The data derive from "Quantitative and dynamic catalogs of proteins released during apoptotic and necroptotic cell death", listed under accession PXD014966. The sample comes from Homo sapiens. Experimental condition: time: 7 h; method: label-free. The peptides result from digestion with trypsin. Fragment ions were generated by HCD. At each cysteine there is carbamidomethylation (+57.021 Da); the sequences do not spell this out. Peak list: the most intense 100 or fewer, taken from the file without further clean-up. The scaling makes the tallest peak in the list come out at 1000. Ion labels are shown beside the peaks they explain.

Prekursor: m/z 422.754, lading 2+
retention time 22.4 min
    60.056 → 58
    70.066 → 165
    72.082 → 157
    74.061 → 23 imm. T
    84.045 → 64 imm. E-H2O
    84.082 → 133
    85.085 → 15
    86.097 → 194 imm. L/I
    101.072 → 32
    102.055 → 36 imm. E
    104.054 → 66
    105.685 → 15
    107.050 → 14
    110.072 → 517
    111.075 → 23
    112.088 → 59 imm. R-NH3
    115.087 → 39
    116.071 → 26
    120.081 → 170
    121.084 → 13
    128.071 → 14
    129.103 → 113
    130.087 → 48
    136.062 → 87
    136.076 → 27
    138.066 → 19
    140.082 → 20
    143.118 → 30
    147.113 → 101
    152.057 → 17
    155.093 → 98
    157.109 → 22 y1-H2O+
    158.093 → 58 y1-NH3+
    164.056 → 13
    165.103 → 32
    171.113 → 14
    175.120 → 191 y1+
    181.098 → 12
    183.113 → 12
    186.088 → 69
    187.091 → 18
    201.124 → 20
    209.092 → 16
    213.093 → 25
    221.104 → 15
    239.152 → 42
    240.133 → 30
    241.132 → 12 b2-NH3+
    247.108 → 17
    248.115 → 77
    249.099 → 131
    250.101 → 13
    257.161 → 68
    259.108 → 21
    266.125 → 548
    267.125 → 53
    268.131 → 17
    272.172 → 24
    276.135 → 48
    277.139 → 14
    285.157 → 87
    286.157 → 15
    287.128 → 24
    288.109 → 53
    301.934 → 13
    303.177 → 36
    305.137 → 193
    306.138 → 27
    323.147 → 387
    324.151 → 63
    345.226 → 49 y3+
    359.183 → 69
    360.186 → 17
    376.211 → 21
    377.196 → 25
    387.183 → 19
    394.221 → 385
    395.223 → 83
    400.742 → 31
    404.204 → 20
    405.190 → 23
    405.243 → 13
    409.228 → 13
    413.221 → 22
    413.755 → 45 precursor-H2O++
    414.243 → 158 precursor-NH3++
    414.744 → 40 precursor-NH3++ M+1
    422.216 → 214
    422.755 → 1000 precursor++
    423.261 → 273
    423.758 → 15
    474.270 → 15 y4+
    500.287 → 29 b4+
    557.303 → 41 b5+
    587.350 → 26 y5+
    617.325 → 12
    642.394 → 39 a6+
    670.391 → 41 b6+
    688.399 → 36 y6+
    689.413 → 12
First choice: RTIEGLR
Chance of being right: 99%
Backbone bonds with an ion: 6 of 6
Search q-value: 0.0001
Protein: Dynactin subunit 1 (DCTN1, Q14203)
Species: Homo sapiens
Precursor neutral mass: 843.493 Da
Order not shown by the fragments: none